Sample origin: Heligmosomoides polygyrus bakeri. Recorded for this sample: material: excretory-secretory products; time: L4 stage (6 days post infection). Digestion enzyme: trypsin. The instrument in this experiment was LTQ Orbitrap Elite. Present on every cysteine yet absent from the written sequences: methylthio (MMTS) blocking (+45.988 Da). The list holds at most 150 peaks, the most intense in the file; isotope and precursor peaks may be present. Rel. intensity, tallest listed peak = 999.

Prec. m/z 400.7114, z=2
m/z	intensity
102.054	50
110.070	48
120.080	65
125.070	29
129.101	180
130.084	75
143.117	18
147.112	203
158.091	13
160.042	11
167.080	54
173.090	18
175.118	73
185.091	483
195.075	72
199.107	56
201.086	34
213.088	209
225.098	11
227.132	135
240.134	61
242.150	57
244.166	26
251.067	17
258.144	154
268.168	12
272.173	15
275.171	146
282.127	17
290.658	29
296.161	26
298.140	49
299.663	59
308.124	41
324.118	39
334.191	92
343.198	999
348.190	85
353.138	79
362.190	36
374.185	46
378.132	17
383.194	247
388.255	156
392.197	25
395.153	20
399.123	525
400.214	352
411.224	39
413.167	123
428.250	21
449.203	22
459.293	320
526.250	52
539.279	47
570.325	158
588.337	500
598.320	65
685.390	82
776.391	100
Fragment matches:
m/z 102.054: Imm-E
m/z 129.101: y1-H2O+
m/z 130.084: y1-NH3+
m/z 147.112: y1+
m/z 173.090: int. EA-CO
m/z 185.091: a2+
m/z 195.075: b2-H2O+
m/z 201.086: int. EA
m/z 213.088: b2+
m/z 242.150: int. LQ
m/z 258.144: y2-NH3+
m/z 275.171: y2+
m/z 298.140: int. PEA
m/z 324.118: b3-H2O+
m/z 334.191: y6-H2O++
m/z 343.198: y6++
m/z 388.255: y3+
m/z 392.197: precursor-NH3++
m/z 395.153: b4-H2O+
m/z 411.224: int. PEAL
m/z 413.167: b4+
m/z 459.293: y4+
m/z 526.250: b5+
m/z 539.279: int. PEALQ
m/z 570.325: y5-H2O+
m/z 588.337: y5+
m/z 685.390: y6+
Likeliest peptide: DPEALQK [0.99]
Mods: none; Error: +0.8 ppm; Explained intensity: 64%; From protein: TipAS domain-containing protein (HPBE_LOCUS325, A0A3P7U868); Location: 166-172; Taxon: Heligmosomoides polygyrus; Precursor neutral mass: 799.408 Da; Order not fixed by the main ion series: none